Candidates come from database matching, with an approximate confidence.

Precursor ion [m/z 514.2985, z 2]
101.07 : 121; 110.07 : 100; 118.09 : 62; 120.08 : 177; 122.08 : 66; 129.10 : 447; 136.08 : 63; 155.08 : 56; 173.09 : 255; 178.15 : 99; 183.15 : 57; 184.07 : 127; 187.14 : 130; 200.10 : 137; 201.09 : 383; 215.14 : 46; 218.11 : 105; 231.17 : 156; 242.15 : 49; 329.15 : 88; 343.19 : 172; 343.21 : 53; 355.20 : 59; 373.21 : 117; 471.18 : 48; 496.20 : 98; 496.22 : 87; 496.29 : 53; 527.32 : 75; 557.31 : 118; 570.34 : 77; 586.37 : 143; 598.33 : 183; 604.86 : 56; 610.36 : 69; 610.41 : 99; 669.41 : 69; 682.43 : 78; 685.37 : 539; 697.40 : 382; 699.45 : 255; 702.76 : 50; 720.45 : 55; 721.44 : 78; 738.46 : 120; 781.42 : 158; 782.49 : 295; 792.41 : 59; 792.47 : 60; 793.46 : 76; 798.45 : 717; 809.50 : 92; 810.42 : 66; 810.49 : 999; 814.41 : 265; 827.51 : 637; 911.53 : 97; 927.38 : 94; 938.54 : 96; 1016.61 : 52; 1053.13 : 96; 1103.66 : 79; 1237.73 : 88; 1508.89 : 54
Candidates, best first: {"AEQLRVLQA": 0.99}
Mods: none; Mass error: +0.2 ppm; Matched intensity: 45%; Bonds covered: 7 of 8; Measured neutral mass: 1026.582 Da; Order not shown by the fragments: A1-E2
Fragment assignments: [(218.11, "y2"), (586.37, "y5"), (699.45, "y6"), (827.51, "y7"), (201.09, "b2"), (329.15, "b3"), (598.33, "b5"), (697.40, "b6"), (810.49, "b7"), (938.54, "b8"), (200.10, "y2-18"), (682.43, "y6-17"), (792.47, "b7-18"), (793.46, "b7-17"), (173.09, "a2"), (570.34, "a5"), (669.41, "a6"), (782.49, "a7"), (101.07, "immonium Q")]

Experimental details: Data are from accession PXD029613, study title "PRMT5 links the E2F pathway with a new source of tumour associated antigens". Sample origin: Homo sapiens. Experimental condition: strain: HCT116; material: colon cancer cells. Undigested sample; no protease applied. Instrument of acquisition: Orbitrap Fusion Lumos.